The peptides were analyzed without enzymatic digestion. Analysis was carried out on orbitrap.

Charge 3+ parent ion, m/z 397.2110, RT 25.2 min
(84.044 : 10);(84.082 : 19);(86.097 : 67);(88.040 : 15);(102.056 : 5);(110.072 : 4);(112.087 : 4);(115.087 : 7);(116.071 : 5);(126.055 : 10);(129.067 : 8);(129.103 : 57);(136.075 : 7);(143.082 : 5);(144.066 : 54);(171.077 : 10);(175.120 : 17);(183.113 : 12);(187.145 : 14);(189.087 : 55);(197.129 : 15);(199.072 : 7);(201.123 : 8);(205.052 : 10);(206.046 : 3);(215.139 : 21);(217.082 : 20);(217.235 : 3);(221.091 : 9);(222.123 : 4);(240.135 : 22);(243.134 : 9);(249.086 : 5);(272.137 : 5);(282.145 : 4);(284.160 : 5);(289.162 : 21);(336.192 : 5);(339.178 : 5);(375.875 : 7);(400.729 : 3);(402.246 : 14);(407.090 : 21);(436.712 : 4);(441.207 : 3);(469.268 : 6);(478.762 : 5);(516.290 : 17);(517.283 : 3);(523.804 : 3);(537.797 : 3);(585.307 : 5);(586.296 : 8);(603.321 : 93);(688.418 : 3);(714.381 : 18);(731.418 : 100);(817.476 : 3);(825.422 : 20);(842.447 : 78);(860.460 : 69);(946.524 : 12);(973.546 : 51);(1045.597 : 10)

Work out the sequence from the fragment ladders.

Charge 3+ and m/z 397.2110 put the neutral mass of the precursor at 1188.611 Da.

y series | from C-terminus | start H2O + H+ (19.018):
y1 175.120: +156.102 = R
y2 289.162: +114.042 = N
y3 402.246: +113.084 = L/I
y4 516.290: +114.044 = N
y5 603.321: +87.031 = S
y6 731.418: +128.097 = K
y7 860.460: +129.042 = E
y8 973.546: +113.086 = L/I
Mass difference, last y ion to MH+: 216.07 = a gap, perhaps D + T, or E + S

So far the sequence reads [216.07 Da]LEKSNLNR, with masses in place of the unread parts. I and L are not distinguished.

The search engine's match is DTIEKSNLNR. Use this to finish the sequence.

Gap 216.07 -> DT (216.075)
Its calculated mass is 1188.610 Da, and the precursor gives 1188.611.

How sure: confident, 99%
Fragment ions:
  731.418 y6
  603.321 y5
  842.447 y7-H2O
  860.460 y7
  86.097 imm L/I
  189.087 a2
  973.546 y8
  215.139 int TI
  289.162 y2
  217.082 b2
  84.082 imm K-NH3
  175.120 y1
  516.290 y4
  197.129 int TI-H2O
  88.040 a1
  402.246 y3
  187.145 int TI-CO
  84.044 imm E-H2O
  243.134 int IE
  586.296 y5-NH3
  199.072 b2-H2O
  272.137 y2-NH3
  585.307 y5-H2O
  478.762 y8-NH3^2
  102.056 imm E
  112.087 imm R-NH3
  537.797 y9^2